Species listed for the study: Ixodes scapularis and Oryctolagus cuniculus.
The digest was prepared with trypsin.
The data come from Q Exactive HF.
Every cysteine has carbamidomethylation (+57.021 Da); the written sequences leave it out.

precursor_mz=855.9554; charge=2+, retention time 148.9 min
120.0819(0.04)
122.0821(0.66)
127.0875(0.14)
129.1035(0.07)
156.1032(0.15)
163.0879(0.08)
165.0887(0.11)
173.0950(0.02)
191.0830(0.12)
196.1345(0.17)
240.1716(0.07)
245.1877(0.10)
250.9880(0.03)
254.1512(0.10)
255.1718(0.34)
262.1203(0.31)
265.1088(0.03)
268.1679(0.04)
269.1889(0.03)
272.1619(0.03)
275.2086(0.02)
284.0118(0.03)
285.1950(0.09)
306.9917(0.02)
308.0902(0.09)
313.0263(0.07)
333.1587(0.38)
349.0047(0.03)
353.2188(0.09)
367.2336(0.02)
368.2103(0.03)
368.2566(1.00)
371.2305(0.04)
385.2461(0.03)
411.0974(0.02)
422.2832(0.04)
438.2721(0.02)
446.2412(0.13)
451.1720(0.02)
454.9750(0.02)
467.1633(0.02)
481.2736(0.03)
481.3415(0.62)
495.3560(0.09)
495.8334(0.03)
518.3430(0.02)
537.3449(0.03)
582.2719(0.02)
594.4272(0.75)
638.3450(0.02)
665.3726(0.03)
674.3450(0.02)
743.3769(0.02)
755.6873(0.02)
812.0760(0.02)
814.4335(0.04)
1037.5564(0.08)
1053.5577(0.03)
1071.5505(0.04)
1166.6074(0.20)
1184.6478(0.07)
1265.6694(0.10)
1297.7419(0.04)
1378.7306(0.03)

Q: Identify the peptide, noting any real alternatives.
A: (+43.01)-FAALVECIVNEFKK (90%)

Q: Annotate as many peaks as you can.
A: 275.2086: y2+; 422.2832: y3+; 665.3726: y5+; 1037.5564: y8+; 1166.6074: y9+; 1265.6694: y10+; 1378.7306: y11+; 191.0830: b1+; 262.1203: b2+; 333.1587: b3+; 446.2412: b4+; 674.3450: b6+; 129.1035: y1-H2O+; 163.0879: a1+; 120.0819: immonium F

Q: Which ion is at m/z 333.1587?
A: m/z 333.1587 is b3+: the first 3 residues (FAA), charge 1+.

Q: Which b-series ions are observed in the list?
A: b1, b2, b3, b4 and b6.

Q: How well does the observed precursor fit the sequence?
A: The m/z calculates to 855.9478, so the error is +8.9 ppm.

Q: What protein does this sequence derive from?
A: Putative conserved secreted protein (A0A4D5RMX9, Ixodes scapularis), residues 96 to 109.